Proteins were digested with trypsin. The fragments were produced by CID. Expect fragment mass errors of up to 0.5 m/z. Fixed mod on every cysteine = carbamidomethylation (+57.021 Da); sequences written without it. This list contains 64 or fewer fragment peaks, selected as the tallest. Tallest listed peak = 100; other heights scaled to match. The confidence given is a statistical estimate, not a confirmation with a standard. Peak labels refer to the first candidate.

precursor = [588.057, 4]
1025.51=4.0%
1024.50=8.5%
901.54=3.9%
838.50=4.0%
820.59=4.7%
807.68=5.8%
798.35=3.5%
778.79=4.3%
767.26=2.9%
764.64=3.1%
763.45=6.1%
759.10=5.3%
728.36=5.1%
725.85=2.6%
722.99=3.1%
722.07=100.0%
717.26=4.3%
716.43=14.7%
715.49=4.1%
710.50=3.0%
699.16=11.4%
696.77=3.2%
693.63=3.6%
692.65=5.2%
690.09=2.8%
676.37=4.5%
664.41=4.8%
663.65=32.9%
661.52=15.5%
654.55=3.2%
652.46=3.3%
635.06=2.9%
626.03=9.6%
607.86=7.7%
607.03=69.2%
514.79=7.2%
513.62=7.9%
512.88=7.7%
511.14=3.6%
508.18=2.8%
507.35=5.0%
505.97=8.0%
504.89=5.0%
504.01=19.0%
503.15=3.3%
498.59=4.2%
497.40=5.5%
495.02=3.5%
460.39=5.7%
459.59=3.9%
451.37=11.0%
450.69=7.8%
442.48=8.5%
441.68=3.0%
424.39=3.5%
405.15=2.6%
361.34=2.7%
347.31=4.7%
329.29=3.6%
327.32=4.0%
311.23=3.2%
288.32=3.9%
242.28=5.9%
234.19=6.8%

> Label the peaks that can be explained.
y3 +VSR (361.34); y4 +V (460.39); y6 +TD (676.37); y7 +S (763.45); y12 2+ (607.03); y13 2+ +I (663.65); y14 2+ +A (699.16); y16 2+ +DQ (820.59); y21 3+ (722.07); b7 (710.50); b10 +DQA (1024.50); b12 2+ +II (626.03); b13 2+ +A (661.52); b10-H2O 2+ (504.01); b15-H2O 2+ (716.43); y7 M+1 (764.64); b10 M+1 (1025.51)

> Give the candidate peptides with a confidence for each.
SVSVHTVDQAIIAGAHSTDVVSR 99%

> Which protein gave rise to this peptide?
Putative nitrite reductase (Bd2203, Q6ML20, Bdellovibrio bacteriovorus), residues 95 to 117.

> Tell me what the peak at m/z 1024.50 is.
The ion at m/z 1024.50 is b10, corresponding to the first 10 residues (SVSVHTVDQA), charge 1+.